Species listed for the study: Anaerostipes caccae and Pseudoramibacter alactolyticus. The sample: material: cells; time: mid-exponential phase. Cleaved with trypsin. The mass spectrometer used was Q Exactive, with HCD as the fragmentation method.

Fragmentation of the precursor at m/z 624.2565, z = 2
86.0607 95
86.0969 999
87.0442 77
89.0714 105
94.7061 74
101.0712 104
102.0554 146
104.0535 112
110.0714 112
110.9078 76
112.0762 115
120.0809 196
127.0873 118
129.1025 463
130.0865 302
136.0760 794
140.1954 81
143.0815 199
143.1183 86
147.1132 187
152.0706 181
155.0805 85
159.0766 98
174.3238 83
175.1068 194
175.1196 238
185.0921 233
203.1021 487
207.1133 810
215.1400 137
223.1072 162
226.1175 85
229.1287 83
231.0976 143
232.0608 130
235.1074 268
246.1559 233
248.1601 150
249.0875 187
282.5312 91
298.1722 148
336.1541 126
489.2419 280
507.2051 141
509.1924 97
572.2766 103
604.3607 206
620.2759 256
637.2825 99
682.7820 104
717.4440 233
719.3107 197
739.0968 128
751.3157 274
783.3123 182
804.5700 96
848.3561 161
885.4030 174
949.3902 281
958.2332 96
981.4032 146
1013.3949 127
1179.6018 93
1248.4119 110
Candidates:
1) AYTEM(ox)M(ox)NEAR (very high)
Modifications: oxidation on M5 and oxidation on M6
Explained intensity: 32%
Bond coverage: 6 of 9
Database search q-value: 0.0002
Source protein: UPF0145 protein ANACAC_00028 (ANACAC_00028, B0M901)
Residues: 48-57
Order not shown by the fragments: A1-Y2, N7-E8
Peak annotations:
175.1196 y1+
246.1559 y2+
489.2419 y4+
783.3123 y6+
1013.3949 y8+
507.2051 y8++
235.1074 b2+
336.1541 b3+
229.1287 y2-NH3+
572.2766 y5-CH4SO+
719.3107 y6-CH4SO+
848.3561 y7-CH4SO+
207.1133 a2+
102.0554 immonium E
104.0535 immonium M
136.0760 immonium Y